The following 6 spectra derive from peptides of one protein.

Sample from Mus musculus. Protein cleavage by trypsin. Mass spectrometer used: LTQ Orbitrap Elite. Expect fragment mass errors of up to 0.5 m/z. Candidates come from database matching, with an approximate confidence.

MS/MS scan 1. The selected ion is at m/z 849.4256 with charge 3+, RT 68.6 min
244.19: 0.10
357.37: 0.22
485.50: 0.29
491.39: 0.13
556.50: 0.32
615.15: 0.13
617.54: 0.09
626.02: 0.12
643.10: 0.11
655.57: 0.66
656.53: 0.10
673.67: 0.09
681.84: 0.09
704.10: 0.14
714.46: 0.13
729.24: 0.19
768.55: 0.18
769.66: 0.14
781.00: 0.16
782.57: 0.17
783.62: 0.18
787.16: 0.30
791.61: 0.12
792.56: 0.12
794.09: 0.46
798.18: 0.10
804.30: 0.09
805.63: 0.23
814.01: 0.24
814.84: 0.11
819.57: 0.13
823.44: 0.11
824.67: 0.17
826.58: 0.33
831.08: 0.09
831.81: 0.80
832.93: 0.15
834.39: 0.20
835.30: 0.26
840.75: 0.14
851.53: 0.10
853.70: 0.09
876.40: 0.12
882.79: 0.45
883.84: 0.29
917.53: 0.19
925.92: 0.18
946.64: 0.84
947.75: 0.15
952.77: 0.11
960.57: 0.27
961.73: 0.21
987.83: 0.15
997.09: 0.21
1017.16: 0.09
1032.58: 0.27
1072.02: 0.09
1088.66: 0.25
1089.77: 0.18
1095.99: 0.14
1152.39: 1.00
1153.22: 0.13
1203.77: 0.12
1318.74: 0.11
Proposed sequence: LQQSGEAFVQDDSC[Carbamidomethyl]VNIVAQLPK (confident, 99%)
Fragment assignments: 244.19: y2, 357.37: y3, 485.50: y4, 556.50: y5, 655.57: y6, 768.55: y7, 882.79: y8, 491.39: y9^2, 615.15: y11^2, 794.09: y14^2, 952.77: y17^2, 1017.16: y18^2, 714.46: b7, 960.57: b9, 1088.66: b10, 1203.77: b11, 1318.74: b12, 783.62: b14^2, 946.64: b17^2, 1152.39: b21^2, 656.53: y6 M+1, 883.84: y8 M+1, 961.73: b9 M+1, 1089.77: b10 M+1

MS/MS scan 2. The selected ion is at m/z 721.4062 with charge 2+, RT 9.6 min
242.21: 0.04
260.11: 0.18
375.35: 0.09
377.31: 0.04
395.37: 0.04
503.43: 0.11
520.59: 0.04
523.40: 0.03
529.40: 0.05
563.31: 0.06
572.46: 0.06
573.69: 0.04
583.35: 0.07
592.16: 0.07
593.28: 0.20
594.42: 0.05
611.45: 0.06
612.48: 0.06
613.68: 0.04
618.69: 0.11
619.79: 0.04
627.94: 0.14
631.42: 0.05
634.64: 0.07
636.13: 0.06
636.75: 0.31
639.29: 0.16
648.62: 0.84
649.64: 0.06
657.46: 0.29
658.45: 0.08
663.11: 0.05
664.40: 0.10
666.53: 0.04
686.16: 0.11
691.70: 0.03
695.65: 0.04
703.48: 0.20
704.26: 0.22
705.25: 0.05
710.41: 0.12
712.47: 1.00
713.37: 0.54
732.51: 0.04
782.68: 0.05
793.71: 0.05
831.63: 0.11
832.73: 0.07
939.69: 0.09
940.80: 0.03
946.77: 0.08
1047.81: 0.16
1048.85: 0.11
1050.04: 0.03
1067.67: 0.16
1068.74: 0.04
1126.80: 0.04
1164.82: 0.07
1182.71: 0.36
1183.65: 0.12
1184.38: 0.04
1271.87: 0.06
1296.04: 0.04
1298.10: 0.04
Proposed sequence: AVSHTDVTKKDLK (confident, 99%)
Fragment assignments: 260.11: y2, 375.35: y3, 503.43: y4, 631.42: y5, 732.51: y6, 831.63: y7, 946.77: y8, 1047.81: y9, 1271.87: y11, 636.75: y11^2, 686.16: y12^2, 395.37: b4, 611.45: b6, 710.41: b7, 939.69: b9, 1067.67: b10, 1182.71: b11, 648.62: b12^2, 242.21: y2-H2O, 377.31: b4-H2O, 1164.82: b11-H2O, 593.28: b6-H2O or y10^2, 712.47: precursor-H2O^2, 832.73: y7 M+1, 940.80: b9 M+1, 1048.85: y9 M+1, 1068.74: b10 M+1, 1183.65: b11 M+1

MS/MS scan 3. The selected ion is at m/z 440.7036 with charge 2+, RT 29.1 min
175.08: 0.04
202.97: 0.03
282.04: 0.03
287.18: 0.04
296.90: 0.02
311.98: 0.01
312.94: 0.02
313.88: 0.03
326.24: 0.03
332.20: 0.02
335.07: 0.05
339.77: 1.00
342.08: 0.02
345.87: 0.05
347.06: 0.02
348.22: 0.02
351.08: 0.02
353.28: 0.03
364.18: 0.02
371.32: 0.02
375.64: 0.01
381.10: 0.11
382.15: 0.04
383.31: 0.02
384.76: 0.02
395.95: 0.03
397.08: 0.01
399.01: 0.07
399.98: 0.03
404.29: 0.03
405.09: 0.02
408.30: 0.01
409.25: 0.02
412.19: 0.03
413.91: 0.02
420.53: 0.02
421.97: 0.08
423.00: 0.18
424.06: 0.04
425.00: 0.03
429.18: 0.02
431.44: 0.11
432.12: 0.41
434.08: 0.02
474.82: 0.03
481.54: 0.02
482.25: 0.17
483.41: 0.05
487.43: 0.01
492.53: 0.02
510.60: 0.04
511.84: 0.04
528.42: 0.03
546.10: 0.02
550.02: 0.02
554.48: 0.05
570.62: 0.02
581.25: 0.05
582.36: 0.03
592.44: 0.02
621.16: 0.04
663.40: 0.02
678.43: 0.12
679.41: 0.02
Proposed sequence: DSPVFC[Carbamidomethyl]R (confident, 99%)
Fragment assignments: 335.07: y2, 482.25: y3, 581.25: y4, 678.43: y5, 339.77: y5^2, 202.97: b2, 399.01: b4, 282.04: b3-H2O, 381.10: b4-H2O, 432.12: precursor-H2O^2, 382.15: b4-H2O M+1, 483.41: y3 M+1, 582.36: y4 M+1, 679.41: y5 M+1

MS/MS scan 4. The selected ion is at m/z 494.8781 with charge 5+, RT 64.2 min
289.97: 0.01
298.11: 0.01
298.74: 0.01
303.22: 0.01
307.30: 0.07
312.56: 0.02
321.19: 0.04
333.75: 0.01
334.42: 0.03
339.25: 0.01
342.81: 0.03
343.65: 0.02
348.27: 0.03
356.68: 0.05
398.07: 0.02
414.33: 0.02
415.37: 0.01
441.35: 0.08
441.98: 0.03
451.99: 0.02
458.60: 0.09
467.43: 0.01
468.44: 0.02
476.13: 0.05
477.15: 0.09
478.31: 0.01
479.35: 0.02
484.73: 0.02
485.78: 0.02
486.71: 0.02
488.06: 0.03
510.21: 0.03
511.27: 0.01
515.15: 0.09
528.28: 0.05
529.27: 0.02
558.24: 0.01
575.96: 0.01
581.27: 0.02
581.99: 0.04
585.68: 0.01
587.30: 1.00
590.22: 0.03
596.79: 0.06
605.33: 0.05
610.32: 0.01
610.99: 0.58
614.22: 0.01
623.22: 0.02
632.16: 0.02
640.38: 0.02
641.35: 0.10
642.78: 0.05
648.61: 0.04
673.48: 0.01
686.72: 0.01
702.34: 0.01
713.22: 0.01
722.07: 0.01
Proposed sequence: DGKLNLASRLPNYFVRPDLGPK (confident, 99%)
Fragment assignments: 441.35: y8^2, 515.15: y9^2, 587.30: y15^3, 610.99: y16^3, 528.28: b5, 641.35: b6

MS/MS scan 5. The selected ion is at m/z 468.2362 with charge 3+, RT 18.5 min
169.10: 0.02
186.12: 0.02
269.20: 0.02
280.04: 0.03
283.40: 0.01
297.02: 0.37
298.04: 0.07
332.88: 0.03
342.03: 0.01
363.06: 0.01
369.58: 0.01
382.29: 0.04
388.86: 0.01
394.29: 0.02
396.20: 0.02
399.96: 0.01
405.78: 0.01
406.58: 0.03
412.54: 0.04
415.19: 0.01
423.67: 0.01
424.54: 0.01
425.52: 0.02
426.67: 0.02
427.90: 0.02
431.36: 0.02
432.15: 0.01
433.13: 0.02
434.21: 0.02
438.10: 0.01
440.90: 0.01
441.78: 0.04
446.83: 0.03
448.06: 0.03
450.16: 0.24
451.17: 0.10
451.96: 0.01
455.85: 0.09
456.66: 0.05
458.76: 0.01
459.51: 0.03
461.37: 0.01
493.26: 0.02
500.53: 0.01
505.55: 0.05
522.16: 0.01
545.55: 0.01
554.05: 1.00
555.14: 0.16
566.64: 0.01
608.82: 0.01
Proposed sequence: [Gln->pyro-Glu]-QGQPVM[Oxidation]VSGVHHK (fairly confident, 90%)
Fragment assignments: 332.88: y6^2, 382.29: y7^2, 455.85: y8^2, 505.55: y9^2, 554.05: y10^2, 169.10: b2, 297.02: b3, 394.29: b4

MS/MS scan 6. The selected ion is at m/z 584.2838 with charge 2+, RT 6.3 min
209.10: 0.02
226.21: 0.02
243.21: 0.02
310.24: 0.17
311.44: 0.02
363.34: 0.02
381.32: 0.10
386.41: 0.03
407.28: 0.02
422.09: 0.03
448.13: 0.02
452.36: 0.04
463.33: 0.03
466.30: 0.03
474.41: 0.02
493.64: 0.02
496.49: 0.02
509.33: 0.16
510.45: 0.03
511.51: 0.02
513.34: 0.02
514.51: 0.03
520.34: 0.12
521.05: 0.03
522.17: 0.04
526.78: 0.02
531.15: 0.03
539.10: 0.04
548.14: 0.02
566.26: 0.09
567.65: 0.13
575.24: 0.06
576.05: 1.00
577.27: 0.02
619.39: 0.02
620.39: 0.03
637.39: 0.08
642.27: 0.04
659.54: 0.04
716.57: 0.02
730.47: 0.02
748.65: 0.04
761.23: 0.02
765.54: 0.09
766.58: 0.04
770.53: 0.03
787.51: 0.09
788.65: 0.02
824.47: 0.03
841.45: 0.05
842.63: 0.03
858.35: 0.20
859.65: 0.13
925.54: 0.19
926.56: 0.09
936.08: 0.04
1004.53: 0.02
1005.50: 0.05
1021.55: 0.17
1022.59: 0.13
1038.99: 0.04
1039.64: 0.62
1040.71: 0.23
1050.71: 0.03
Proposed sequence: KNC[Carbamidomethyl]QQGAAYK (confident, 99%)
Fragment assignments: 310.24: y2, 381.32: y3, 452.36: y4, 509.33: y5, 637.39: y6, 765.54: y7, 925.54: y8, 463.33: y8^2, 1039.64: y9, 520.34: y9^2, 243.21: b2, 659.54: b5, 787.51: b7, 858.35: b8, 1021.55: b9, 363.34: y3-H2O, 619.39: y6-H2O, 620.39: y6-NH3, 226.21: b2-NH3, 513.34: b4-H2O, 642.27: b5-NH3, 770.53: b7-NH3, 841.45: b8-NH3, 1004.53: b9-NH3, 510.45: y5 M+1, 766.58: y7 M+1, 788.65: b7 M+1, 842.63: b8-NH3 M+1, 926.56: y8 M+1, 1022.59: b9 M+1, 1040.71: y9 M+1

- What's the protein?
  Lysine-specific demethylase 3A (Kdm3a, Q6PCM1).

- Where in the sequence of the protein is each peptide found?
  AVSHTDVTKKDLK (50-62), LQQSGEAFVQDDSCVNIVAQLPK (523-545), DSPVFCR (563-569), KNCQQGAAYK (693-702), QGQPVMVSGVHHK (972-984), DGKLNLASRLPNYFVRPDLGPK (1080-1101).

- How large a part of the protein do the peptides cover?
  7% of the sequence (88 out of 1323 residues).